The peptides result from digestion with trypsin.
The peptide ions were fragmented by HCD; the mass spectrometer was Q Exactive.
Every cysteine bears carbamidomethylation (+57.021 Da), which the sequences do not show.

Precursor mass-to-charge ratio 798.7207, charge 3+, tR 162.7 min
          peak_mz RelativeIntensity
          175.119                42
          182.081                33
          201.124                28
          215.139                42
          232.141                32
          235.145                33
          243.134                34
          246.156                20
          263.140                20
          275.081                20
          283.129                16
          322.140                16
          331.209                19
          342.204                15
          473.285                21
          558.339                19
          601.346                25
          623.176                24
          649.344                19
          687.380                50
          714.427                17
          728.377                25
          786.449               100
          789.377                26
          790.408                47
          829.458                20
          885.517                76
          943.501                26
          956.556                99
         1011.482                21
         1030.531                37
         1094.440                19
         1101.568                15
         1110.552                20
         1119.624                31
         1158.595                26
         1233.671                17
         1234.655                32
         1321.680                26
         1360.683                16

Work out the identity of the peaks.
y1 +R = 175.119; y2 +A = 246.156; y4 +QV = 473.285; y5 +Q = 601.346; y6 +L = 714.427; y7 +D = 829.458; y8 +N = 943.501; y9 +S = 1030.531; y10 +A = 1101.568; y11 +G = 1158.595; y13 +TT = 1360.683; b2 +EI = 243.134; b3 +V = 342.204; a2 = 215.139

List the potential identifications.
#1 EIVYGEDEVTTGASNDLQQVAR (prob. 0.99)

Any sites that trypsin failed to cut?
No.

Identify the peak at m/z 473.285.
The peak at m/z 473.285 is the ion y4, which here means the last 4 residues (QVAR), charge 1+.

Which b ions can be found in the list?
b2 and b3.

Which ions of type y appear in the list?
y1, y2, y4, y5, y6, y7, y8, y9, y10, y11 and y13.